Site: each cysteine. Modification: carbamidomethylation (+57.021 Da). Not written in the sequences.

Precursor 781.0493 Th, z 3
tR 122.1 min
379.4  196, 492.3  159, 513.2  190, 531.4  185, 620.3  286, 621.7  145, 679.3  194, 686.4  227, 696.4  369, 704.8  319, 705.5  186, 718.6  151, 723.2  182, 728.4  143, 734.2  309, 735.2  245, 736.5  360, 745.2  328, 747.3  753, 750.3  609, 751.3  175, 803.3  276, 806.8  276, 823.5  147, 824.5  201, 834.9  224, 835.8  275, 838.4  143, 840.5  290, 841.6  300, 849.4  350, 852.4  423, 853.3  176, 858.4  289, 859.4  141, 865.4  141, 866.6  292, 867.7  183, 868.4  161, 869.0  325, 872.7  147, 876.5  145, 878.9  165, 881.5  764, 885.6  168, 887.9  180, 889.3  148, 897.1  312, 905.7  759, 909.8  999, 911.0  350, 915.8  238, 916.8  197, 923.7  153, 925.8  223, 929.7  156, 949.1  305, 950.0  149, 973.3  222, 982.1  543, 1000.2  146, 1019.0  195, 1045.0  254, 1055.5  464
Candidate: DDNSVITLSSNTMETLQLFRG
Assignment confidence: highly likely, 90%
Mods: none; Monoisotopic mass: 2340.1267 Da; Mass error: -0.3 ppm; Intensity explained: 19%; Precursor neutral mass: 2340.126 Da
Identified fragments:
| m/z | ion |
|---|---|
| 379.4 | y3 |
| 492.3 | y4 |
| 620.3 | y5 |
| 849.4 | y15^2+ |
| 745.2 | b7 |
| 858.4 | b8 |
| 982.1 | b18^2+ |
| 1055.5 | b19^2+ |
| 513.2 | b5-H2O |
| 852.4 | b16-H2O^2+ |
| 859.4 | b8 M+1 |

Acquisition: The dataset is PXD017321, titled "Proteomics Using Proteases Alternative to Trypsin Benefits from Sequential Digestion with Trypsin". The biological source of the sample is Schizosaccharomyces pombe OY26. Run on LTQ Orbitrap Elite, fragmented with CID. The fragment scans are low resolution (about ±0.5 m/z).